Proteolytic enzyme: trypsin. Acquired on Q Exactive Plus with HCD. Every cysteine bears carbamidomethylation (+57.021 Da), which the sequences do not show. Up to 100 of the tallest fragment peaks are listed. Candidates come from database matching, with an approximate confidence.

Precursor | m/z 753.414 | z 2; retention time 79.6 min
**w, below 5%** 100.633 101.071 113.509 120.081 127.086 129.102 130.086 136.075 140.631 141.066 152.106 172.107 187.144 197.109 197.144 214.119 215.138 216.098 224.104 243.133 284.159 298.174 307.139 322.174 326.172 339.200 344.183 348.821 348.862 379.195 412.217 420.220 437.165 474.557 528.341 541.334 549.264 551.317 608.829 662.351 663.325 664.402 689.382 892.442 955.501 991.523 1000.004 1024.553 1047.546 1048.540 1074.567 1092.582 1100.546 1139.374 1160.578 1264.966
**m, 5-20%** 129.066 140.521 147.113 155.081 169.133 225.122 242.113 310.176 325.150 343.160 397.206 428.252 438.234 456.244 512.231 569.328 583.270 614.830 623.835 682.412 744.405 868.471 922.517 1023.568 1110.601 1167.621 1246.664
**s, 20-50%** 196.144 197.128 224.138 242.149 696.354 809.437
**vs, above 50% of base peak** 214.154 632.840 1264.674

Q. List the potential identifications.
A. QLPGSTLIIADSYK
Confidence: very strong, 99%
Alternative assignments: none

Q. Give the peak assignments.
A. y1 = 147.113, y2 = 310.176, y3 = 397.206, y4 = 512.231, y5 = 583.270, y6 = 696.354, y7 = 809.437, y8 = 922.517, y9 = 1023.568, y10 = 1110.601, y11 = 1167.621, y12 = 1264.674, y12++ = 632.840, y13++ = 689.382, b2 = 242.149, b3 = 339.200, y1-H2O = 129.102, y1-NH3 = 130.086, y12-H2O = 1246.664, y12-H2O++ = 623.835, b2-H2O = 224.138, b2-NH3 = 225.122, b3-NH3 = 322.174, b4-NH3 = 379.195, b11-NH3 = 1092.582, a1 = 101.071, a2 = 214.154, precursor-H2O++ = 744.405, int PG-CO = 127.086, int PG = 155.081, int TL-CO = 187.144, int TL-H2O = 197.128, int TL = 215.138, int PGS-H2O = 224.104, int PGS = 242.113, int PGST = 343.160, int ADSY = 437.165, int PGSTL = 456.244, int PGSTLI = 569.328, imm Y = 136.075